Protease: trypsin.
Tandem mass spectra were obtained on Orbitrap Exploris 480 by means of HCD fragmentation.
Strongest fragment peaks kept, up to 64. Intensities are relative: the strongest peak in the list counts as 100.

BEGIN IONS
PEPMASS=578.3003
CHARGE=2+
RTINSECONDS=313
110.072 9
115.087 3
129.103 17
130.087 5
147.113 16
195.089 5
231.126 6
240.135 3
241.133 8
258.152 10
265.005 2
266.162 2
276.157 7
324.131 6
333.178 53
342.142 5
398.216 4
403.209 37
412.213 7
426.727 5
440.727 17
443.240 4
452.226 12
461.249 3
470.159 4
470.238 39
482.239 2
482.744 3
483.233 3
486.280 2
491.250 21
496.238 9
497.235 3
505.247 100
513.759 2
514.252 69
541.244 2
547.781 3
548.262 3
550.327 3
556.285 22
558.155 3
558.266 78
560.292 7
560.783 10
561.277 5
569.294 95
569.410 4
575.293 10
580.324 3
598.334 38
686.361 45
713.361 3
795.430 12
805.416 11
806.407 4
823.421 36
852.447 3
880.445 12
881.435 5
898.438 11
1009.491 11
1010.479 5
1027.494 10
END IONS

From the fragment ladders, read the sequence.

In neutral form, the 2+ precursor at m/z 578.3003 has a mass of 1154.586 Da.

y series, reading in from the C-terminus, initial value water plus a proton (19.018):
y1 147.113: +128.095 = K
y2 276.157: +129.044 = E
y3 333.178: +57.021 = G
y4 470.238: +137.060 = H
y5 598.334: +128.096 = K
y6 713.361: +115.027 = D
y8 898.438: +185.077 = possibly A + N, or G + Q
Step from the final y ion to the whole peptide (MH+): 257.16 = possibly E + K, or R + T

b series (read from the N-terminus; start 1.007, a proton):
b? 443.240: +442.233 = a gap that this step does not resolve
b? 558.266: +115.026 = D
b? 686.361: +128.095 = K
b? 823.421: +137.060 = H
b? 880.445: +57.024 = G
b? 1009.491: +129.046 = E
Last b ion to whole peptide (MH+, less water): 128.09 = K

Putting the steps together: <257.16><185.077>DKHGEK. This is not a full sequence.

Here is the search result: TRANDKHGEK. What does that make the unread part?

257.16 Da is TR, whose residues add up to 257.149.
185.077 Da is AN, whose residues add up to 185.080.
Peptide mass: 1154.579 Da (calculated).

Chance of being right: 99%
Fragment matches: [(505.247, "b9²⁺"), (569.294, "parent-H2O²⁺"), (558.266, "b5"), (333.178, "y3"), (686.361, "b6"), (470.238, "y4"), (598.334, "y5"), (403.209, "b7-H2O²⁺"), (823.421, "b7"), (129.103, "y1-H2O"), (440.727, "b8²⁺"), (147.113, "y1"), (880.445, "b8"), (795.430, "a7"), (452.226, "y4-H2O"), (805.416, "b7-H2O"), (898.438, "y8"), (1009.491, "b9"), (110.072, "imm H"), (496.238, "b9-H2O²⁺"), (241.133, "b2-NH3"), (412.213, "b7²⁺"), (276.157, "y2"), (324.131, "HGE internal"), (130.087, "y1-NH3"), (195.089, "HG internal"), (443.240, "b4"), (713.361, "y6"), (580.324, "y5-H2O"), (852.447, "a8"), (266.162, "KH internal"), (541.244, "b5-NH3")]